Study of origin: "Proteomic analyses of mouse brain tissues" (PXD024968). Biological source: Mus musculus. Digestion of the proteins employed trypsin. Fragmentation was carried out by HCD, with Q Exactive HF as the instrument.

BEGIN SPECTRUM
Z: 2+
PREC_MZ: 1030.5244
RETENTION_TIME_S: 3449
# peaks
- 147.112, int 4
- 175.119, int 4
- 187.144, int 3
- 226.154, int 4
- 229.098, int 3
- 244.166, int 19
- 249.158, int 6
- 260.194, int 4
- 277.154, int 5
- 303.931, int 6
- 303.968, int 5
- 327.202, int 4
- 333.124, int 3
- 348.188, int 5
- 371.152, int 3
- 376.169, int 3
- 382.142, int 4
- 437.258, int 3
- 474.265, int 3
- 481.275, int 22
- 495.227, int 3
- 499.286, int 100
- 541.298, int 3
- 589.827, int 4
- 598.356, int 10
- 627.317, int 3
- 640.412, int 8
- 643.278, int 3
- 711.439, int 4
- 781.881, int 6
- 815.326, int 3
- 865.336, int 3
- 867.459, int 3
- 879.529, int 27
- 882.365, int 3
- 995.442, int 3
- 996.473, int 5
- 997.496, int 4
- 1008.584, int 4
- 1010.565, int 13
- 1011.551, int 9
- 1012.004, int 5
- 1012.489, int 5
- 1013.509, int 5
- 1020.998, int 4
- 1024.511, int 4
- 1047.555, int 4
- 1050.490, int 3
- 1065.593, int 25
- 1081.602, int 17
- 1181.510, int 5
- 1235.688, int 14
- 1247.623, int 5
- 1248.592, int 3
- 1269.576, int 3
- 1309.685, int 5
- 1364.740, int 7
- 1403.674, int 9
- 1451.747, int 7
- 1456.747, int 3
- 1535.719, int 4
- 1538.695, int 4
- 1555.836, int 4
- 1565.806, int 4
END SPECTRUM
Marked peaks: [(499.286, "y5+"), (879.529, "y9+"), (1065.593, "y11+"), (481.275, "y5-H2O+"), (244.166, "y2+"), (1235.688, "y13+"), (598.356, "y6+"), (1364.740, "y14+"), (249.158, "a2+"), (277.154, "b2+"), (348.188, "b3+"), (1181.510, "b11+"), (711.439, "y7+"), (147.112, "y1+"), (382.142, "internal YAM[+15.9949]"), (327.202, "y3-H2O+"), (226.154, "y2-H2O+"), (1565.806, "y16+"), (995.442, "b9+"), (495.227, "b4+"), (882.365, "b8+"), (865.336, "b8-NH3+"), (333.124, "internal AM[+15.9949]N")]
Peptide matches:
1. IYAM[+15.9949]NSEGLGEPALVPGTPK [firm]
Mods: oxidation on M4; Elemental formula: C91H146N22O30S; Error: +2.3 ppm; Cleavages seen: 13 of 19; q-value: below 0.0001; Protein: Titin (Ttn, A2ASS6); Taxon: Mus musculus; Order not shown by the fragments: I1-Y2, N5-S6, G10-E11, P12-A13, P16-T18
Likely co-fragmented peptide: RVIISAPSADAPMFVMGVNHEKYDNSLK (3+, m/z 1030.52): y2+ 260.194, b6+ 640.412, y7+ 867.459, b10+ 1010.565, b11+ 1081.602, b13+ 1309.685, b15+ 1555.836